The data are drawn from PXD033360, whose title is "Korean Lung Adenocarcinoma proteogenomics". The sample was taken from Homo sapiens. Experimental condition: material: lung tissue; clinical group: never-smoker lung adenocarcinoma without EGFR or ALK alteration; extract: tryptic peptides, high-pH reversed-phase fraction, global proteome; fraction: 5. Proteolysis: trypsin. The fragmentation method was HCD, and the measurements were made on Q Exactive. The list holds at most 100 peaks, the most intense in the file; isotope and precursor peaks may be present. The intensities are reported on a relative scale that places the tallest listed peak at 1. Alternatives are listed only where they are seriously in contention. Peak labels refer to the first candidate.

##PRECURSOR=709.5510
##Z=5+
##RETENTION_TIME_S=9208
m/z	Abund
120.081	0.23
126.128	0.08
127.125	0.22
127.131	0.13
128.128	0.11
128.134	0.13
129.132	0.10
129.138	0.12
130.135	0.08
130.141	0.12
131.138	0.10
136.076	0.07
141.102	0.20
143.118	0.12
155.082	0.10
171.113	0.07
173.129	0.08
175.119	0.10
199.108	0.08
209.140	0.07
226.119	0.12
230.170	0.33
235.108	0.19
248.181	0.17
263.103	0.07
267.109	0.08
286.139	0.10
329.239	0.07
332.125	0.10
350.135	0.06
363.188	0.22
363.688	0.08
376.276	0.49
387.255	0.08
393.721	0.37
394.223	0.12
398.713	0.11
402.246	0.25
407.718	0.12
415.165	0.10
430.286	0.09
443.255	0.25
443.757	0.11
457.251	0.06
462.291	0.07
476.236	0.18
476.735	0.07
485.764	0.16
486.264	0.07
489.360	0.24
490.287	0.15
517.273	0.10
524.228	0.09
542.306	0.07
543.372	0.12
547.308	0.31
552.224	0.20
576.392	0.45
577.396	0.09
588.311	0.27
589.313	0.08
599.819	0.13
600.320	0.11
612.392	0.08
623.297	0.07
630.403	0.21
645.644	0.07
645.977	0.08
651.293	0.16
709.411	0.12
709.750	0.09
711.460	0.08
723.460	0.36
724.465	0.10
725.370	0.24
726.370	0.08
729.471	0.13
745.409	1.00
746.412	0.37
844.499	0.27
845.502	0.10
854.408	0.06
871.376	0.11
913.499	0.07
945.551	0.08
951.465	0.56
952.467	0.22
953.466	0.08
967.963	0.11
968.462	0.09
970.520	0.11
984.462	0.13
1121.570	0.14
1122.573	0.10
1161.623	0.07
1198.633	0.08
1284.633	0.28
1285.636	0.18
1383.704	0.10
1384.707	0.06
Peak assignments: 175.119 -> y1, 402.246 -> y3, 517.273 -> y4, 588.311 -> y5, 725.370 -> y6, 363.188 -> y6²⁺, 854.408 -> y7, 951.465 -> y8, 476.236 -> y8²⁺, 1121.570 -> y10, 1284.633 -> y11, 1383.704 -> y12, 967.963 -> y17²⁺, 645.644 -> y17³⁺, 490.287 -> b2, 547.308 -> b3, 913.499 -> b7-CH4SO, 970.520 -> b8-CH4SO, 1198.633 -> b10-CH4SO, 462.291 -> a2, 286.139 -> int GLD, 332.125 -> int PM(+15.99)S, 350.135 -> int DFS, 415.165 -> int PGME, 552.224 -> int PGMEH, 651.293 -> int PGMEHV, 120.081 -> Imm-F, 136.076 -> Imm-Y, 230.170 -> whole tag, 126.128 -> reporter, 127.125 -> reporter, 127.131 -> reporter, 128.128 -> reporter, 128.134 -> reporter, 129.132 -> reporter, 129.138 -> reporter, 130.135 -> reporter, 130.141 -> reporter, 131.138 -> reporter, 363.688 -> y6²⁺ 13C, 476.735 -> y8²⁺ 13C, 589.313 -> y5 13C, 645.977 -> y17³⁺ 13C, 726.370 -> y6 13C, 952.467 -> y8 13C, 953.466 -> y8 13C2, 968.462 -> y17²⁺ 13C, 1122.573 -> y10 13C, 1285.636 -> y11 13C, 1384.707 -> y12 13C
Assignment: (+229.16)-PYGPM(+15.99)SVGLDFSLPGMEHVYGIPEHADNLR, 75% / (+229.16)-PYGPMSVGLDFSLP(+15.99)GMEHVYGIPEHADNLR, 5%
The site of the modification is ambiguous.